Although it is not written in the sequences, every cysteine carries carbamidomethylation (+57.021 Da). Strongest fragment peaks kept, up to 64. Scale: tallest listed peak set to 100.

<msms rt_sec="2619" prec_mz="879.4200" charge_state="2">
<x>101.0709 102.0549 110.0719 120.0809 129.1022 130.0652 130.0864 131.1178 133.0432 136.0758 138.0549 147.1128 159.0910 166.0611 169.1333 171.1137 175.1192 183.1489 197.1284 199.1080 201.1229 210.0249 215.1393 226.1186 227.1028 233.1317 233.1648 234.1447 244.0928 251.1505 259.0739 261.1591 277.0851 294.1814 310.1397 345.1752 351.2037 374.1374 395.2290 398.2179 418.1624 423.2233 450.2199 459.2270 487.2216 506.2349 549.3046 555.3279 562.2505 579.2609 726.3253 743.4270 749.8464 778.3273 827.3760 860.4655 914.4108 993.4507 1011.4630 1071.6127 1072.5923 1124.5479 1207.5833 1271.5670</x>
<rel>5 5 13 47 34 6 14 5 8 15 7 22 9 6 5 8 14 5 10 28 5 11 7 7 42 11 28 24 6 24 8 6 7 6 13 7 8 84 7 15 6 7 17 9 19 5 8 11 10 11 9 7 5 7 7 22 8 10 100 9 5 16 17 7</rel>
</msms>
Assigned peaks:
ion	m/z
y9	1011.4630
int(PEM[Oxidation])	374.1374
imm. F	120.0809
y1-H2O	129.1022
a2	233.1648
y2	234.1447
y1	147.1128
int(PEM[Oxidation]L)	487.2216
y4	450.2199
y11-CH4SO	1207.5833
y10	1124.5479
y1-NH3	130.0864
y5	579.2609
int(PSTFE)	562.2505
y9-H2O	993.4507
y6	726.3253
y8	914.4108
y7	827.3760
y3-H2O	345.1752
b2	261.1591
imm. E	102.0549
y9++	506.2349
Suggested sequence: LFPEM[Oxidation]LPSTFESESK
Confidence in the match: 99%
Mods: oxidation on M5
Elemental formula: C79H120N16O27S
Monoisotopic mass: 1756.8230 Da
Matched intensity: 54%
Bonds covered: 10 of 14
Protein: LETM1 domain-containing protein LETM2, mitochondrial (LETM2, Q2VYF4)
Position in protein: 200-214
Taxon: Homo sapiens
Precursor neutral mass: 1756.825 Da
Order taken from the database: L1-F2, P3-M5, S12-E13

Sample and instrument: The sample derives from Homo sapiens. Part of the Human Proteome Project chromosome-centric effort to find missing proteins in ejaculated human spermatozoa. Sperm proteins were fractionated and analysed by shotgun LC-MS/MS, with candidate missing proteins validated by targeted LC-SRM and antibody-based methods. Enzymatic digestion was performed using trypsin. Peptides were fragmented with HCD.